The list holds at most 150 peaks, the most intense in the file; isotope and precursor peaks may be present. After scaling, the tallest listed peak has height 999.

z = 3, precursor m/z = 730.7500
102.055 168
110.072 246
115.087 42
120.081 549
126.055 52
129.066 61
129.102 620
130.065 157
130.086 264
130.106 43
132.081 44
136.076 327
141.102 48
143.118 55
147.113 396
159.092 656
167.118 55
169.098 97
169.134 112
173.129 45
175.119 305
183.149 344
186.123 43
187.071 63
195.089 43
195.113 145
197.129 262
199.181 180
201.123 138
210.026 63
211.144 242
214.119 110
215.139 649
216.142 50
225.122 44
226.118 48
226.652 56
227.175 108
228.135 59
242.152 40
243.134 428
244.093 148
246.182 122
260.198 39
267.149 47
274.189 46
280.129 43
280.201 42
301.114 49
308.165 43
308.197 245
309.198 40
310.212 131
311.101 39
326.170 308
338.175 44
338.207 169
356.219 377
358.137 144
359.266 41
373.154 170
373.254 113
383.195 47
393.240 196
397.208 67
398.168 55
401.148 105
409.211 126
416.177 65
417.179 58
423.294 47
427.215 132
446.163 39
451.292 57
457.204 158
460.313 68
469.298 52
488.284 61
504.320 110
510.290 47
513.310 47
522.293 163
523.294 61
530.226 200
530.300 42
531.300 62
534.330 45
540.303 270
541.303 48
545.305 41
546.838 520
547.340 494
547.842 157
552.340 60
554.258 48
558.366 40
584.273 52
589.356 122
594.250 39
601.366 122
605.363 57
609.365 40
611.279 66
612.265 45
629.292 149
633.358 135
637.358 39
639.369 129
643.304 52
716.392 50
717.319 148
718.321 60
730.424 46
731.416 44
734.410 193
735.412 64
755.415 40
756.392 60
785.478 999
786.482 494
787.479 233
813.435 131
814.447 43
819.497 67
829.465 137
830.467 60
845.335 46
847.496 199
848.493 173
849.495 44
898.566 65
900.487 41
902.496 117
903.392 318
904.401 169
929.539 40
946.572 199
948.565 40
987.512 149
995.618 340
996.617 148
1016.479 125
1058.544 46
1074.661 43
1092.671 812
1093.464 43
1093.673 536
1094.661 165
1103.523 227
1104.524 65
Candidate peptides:
- EILITAGGEN(+0.98)VPPIPVETLVK - 75%
- EILITAGGENVPPIPVETLVK via the M+1 peak - 25%
Protein's organism: Homo sapiens; Neutral mass: 2189.228 Da
Annotation, taking the likeliest candidate:
147.113 → y1+
246.182 → y2+
359.266 → y3+
460.313 → y4+
589.356 → y5+
785.478 → y7+
393.240 → y7++
898.566 → y8+
995.618 → y9+
1092.671 → y10+
546.838 → y10++
243.134 → b2+
356.219 → b3+
469.298 → b4+
129.102 → y1-H2O+
130.086 → y1-NH3+
1074.661 → y10-H2O+
225.122 → b2-H2O+
338.207 → b3-H2O+
451.292 → b4-H2O+
552.340 → b5-H2O+
102.055 → a1+
215.139 → a2+
244.093 → internal GGE
308.197 → internal PPI
310.212 → internal IPV
326.170 → internal PVE
409.211 → internal N(+0.98)VPP
504.320 → internal PPIPV
540.303 → internal PVETL
633.358 → internal PPIPVE
637.358 → internal PIPVET
639.369 → internal PVETLV
130.106 → y1-H2O+ 13C
216.142 → a2+ 13C
309.198 → internal PPI 13C
541.303 → internal PVETL 13C
547.340 → y10++ 13C
547.842 → y10++ 13C2
786.482 → y7+ 13C
787.479 → y7+ 13C2
996.617 → y9+ 13C
1093.673 → y10+ 13C

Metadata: In terms of species, the sample is from Homo sapiens. Protease used: trypsin. Fragmentation = HCD.